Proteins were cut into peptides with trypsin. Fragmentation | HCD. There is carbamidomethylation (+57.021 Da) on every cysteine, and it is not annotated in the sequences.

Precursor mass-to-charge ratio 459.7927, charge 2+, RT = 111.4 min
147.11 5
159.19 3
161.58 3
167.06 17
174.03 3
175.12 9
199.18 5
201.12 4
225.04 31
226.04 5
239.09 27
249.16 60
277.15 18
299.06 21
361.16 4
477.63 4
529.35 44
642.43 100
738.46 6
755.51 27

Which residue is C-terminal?
That is arginine (R).

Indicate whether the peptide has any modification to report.
Nope.

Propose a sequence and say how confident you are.
YLLLQLR, probability 0.98

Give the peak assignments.
- y5, 642.43
- a2, 249.16
- y4, 529.35
- y6, 755.51
- b2, 277.15
- y1, 175.12

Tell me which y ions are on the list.
y1, y4, y5 and y6.

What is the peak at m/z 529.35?
That's y4 at m/z 529.35, in other words the last 4 residues (LQLR), charge 1+.

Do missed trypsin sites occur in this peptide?
No.